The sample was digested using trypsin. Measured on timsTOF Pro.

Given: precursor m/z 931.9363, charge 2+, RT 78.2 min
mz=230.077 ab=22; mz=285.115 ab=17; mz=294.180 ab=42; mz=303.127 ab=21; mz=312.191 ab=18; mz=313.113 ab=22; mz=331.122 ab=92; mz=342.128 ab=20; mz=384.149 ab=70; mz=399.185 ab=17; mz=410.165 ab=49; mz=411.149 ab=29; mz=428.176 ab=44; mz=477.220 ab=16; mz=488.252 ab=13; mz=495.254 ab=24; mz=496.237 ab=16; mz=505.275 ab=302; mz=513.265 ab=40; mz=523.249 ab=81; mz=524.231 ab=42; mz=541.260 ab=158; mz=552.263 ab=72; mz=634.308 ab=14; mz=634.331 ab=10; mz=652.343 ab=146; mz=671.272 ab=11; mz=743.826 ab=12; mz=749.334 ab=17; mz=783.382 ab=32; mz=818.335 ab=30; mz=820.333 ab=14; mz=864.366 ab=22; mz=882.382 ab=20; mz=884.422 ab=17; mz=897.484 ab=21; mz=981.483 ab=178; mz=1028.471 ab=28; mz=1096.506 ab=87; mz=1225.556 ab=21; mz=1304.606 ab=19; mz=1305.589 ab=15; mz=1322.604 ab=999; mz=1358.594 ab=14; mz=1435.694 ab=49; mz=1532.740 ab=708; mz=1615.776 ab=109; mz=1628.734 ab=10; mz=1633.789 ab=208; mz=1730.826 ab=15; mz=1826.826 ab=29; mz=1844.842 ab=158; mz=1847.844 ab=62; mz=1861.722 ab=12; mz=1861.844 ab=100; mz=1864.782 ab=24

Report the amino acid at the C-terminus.
Lysine (K)

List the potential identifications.
* DNTPLPEDPTMFPNFK, 99%

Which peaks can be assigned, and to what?
230.077  b2
294.180  y2
303.127  a3
312.191  internal TPL
313.113  b3-H2O
331.122  b3
342.128  internal PED
410.165  b4-H2O
411.149  b4-NH3
428.176  b4
488.252  y4-NH3
505.275  y4
513.265  a5
523.249  b5-H2O
524.231  b5-NH3
541.260  b5
552.263  internal PLPED
652.343  y5
671.272  internal PEDPTM
783.382  y6
864.366  b8-H2O
882.382  b8
884.422  y7
981.483  y8
1096.506  y9
1225.556  y10
1304.606  y11-H2O
1305.589  y11-NH3
1322.604  y11
1358.594  b12
1435.694  y12
1532.740  y13
1615.776  y14-H2O
1633.789  y14

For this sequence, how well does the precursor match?
Calculated m/z: 931.9351; error: +1.3 ppm.

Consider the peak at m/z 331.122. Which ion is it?
Peak at m/z 331.122, assigned b3: the first 3 residues (DNT), charge 1+.